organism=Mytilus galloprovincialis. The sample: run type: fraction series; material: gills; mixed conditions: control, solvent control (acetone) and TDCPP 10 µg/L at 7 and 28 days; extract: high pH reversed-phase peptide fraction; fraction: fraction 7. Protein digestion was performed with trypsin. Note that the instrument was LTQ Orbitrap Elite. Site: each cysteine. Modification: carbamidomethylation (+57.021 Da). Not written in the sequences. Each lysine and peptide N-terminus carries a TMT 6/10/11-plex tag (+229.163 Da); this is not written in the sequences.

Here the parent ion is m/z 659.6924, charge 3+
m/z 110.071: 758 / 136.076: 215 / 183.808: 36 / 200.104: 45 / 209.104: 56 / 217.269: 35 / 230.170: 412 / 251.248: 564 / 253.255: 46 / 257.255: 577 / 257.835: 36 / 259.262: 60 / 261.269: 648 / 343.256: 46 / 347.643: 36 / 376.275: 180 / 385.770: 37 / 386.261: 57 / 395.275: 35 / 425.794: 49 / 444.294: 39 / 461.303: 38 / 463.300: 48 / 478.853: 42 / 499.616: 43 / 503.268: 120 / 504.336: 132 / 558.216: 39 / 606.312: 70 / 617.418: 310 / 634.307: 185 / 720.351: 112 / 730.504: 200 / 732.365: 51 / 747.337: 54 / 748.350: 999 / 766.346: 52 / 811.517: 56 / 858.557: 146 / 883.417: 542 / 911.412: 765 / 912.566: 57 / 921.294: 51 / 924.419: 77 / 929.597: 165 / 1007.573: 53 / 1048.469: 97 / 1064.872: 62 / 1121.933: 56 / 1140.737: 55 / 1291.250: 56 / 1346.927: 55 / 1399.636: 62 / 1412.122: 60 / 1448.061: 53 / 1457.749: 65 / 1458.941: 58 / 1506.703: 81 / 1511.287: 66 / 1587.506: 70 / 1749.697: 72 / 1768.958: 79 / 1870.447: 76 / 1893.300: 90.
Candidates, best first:
- ESGMNYHAQILQK	confident
Formula: C81[13C]8H143N21[15N]2O25S
Calculated mass: 1976.0555 Da
Error: -0.1 ppm
Bond coverage: 10 of 12
Source protein: Opioid growth factor receptor (OGFr) conserved domain-containing protein (MGAL_10B022772, A0A8B6FUJ7)
Taxon: Mytilus galloprovincialis
Neutral mass: 1976.055 Da
Order not shown by the fragments: E1-G3
Assignments:
imm. H 110.071
imm. Y 136.076
internal AQ 200.104
internal HA 209.104
cleaved tag 230.170
y1 376.275
b3 503.268
y2 504.336
a4 606.312
y3 617.418
b4 634.307
a5 720.351
y4 730.504
b5 748.350
y5 858.557
a6 883.417
b6 911.412
y6-NH3 912.566
y6 929.597
b7 1048.469